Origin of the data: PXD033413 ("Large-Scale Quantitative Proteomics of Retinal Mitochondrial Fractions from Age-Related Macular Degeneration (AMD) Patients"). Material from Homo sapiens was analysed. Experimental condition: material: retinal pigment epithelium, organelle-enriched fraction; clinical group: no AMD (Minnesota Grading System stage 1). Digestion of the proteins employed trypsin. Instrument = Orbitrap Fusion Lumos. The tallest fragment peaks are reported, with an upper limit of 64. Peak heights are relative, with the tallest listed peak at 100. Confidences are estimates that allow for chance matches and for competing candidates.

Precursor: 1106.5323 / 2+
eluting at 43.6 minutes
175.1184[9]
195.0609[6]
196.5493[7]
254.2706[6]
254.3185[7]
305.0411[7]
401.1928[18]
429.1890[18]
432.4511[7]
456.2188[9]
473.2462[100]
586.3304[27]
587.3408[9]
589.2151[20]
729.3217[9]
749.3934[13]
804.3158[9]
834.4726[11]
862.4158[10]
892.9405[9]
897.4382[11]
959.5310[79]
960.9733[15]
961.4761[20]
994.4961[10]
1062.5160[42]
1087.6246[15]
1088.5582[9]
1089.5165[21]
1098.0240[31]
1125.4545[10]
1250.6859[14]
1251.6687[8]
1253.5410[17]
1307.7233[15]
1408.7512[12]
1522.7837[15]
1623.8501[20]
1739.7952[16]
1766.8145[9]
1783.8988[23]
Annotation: 175.1184 -> y1 | 473.2462 -> y4 | 586.3304 -> y5 | 749.3934 -> y6 | 959.5310 -> y8 | 1087.6246 -> y9 | 1250.6859 -> y10 | 1307.7233 -> y11 | 1408.7512 -> y12 | 1522.7837 -> y13 | 1623.8501 -> y14 | 1783.8988 -> y15 | 960.9733 -> y16++ | 429.1890 -> b4 | 589.2151 -> b5 | 804.3158 -> b7 | 1125.4545 -> b10 | 1253.5410 -> b11 | 1739.7952 -> b15 | 456.2188 -> y4-NH3 | 401.1928 -> a4 | 1098.0240 -> prec-NH3++ | 961.4761 -> y16++ isotope
Proposed sequence: GSFHC[Carbamidomethyl]TNTGYKPLYIPSNR - confident, 99%
Monoisotopic mass: 2211.0531 Da
Precursor mass error: -1.4 ppm
Explained intensity: 72%
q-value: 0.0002
Source protein: Glucosidase 2 subunit beta (PRKCSH, P14314)
Organism: Homo sapiens
Neutral mass: 2211.050 Da
Residues whose order the peaks leave open: G1-F3, P12-L13, P16-N18